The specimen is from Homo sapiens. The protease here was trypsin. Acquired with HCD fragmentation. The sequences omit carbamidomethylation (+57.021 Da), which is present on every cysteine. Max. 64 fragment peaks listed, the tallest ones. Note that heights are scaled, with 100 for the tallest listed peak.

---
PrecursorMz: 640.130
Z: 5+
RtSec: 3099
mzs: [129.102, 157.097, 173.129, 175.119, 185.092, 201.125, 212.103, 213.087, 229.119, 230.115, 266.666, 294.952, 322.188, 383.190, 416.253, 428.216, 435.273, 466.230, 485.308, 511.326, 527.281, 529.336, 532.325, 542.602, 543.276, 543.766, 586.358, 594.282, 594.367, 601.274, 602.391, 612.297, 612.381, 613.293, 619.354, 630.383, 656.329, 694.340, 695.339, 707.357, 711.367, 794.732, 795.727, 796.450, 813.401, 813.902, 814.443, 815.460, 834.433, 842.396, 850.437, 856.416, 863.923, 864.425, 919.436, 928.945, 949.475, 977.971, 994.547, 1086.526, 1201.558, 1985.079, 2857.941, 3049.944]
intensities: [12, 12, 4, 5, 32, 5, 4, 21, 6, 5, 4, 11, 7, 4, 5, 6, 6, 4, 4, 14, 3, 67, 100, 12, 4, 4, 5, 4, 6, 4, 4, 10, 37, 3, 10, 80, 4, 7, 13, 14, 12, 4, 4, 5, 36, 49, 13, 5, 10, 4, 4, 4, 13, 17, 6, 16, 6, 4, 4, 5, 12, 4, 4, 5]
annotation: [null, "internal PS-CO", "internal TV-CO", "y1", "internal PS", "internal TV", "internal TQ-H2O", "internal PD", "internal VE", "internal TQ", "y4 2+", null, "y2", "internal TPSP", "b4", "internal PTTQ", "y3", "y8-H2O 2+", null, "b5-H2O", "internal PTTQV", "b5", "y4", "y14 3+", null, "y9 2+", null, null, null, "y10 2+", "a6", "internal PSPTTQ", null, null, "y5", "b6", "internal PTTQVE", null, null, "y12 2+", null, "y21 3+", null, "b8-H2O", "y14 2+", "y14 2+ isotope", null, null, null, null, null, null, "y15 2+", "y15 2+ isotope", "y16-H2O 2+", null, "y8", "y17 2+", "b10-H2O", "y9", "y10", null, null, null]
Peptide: KTVSLTPSPTTQVETPDLVDHDNTSPLFR as its M+1 isotope
Conf.: 90%
Formula: C139H223N37O49
Calculated mass: 3194.6095 Da
Explained intensity: 76%
Cleavages seen: 16 of 28
Protein match: Tyrosine-protein phosphatase non-receptor type 12 (PTPN12, Q05209)
Taxon: Homo sapiens